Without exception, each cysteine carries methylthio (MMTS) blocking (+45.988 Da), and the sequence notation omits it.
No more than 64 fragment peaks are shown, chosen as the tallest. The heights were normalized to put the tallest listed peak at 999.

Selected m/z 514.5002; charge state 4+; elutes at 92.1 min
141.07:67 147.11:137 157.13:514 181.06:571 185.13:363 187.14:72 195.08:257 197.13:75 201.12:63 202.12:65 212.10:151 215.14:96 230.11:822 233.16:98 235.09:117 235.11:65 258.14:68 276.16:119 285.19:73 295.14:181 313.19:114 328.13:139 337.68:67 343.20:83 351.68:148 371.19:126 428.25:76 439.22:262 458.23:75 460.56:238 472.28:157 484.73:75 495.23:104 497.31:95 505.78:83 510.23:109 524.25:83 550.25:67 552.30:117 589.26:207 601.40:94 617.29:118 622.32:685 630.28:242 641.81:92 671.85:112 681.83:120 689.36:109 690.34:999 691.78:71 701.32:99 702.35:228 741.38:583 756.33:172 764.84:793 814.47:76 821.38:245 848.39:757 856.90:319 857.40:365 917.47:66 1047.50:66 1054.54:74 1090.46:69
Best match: TQIAICPNNHEVHIYEK
Chance of being right: 0.99
Elemental formula: C89H139N25O27S2 | Bonds covered: 13 of 16 | Precursor neutral mass: 2053.972 Da | Order not shown by the fragments: T1-Q2, E11-V12
Peak identities:
| m/z | ion |
|---|---|
| 147.11 | y1 |
| 157.13 | internal IA-CO |
| 185.13 | internal IA |
| 202.12 | a2 |
| 212.10 | b2-H2O |
| 230.11 | b2 |
| 258.14 | y2-H2O |
| 276.16 | y2 |
| 313.19 | internal QIA |
| 343.20 | b3 |
| 439.22 | y3 |
| 460.56 | y11+++ |
| 510.23 | y12+++ |
| 552.30 | y4 |
| 641.81 | y10++ |
| 681.83 | y11-NH3++ |
| 689.36 | y5 |
| 690.34 | y11++ |
| 764.84 | y12++ |
| 821.38 | y13++ |
| 848.39 | y14-NH3++ |
| 856.90 | y14++ |
| 857.40 | y14++ isotope |
| 917.47 | y7 |
| 1054.54 | y8 |

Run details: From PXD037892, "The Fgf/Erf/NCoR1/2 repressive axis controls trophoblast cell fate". The sample was prepared from Mus musculus. Anti-FLAG M2 co-immunoprecipitation from nuclear extracts of Tbl1x-3xFlag trophoblast stem cells; on-bead trypsin/LysC digestion; nano RSLC coupled to Orbitrap Fusion Lumos or Q Exactive HF. The sample: strain: TSGFP trophoblast stem cell line; material: trophoblast stem cells; genotype: Tbl1x-3xFlag overexpression; treatment: PD0325901; dose: 3 µM; extract: anti-FLAG co-immunoprecipitation of nuclear extract, on-bead digest; method: Orbitrap Fusion Lumos. Digest: trypsin. The data were collected using HCD fragmentation.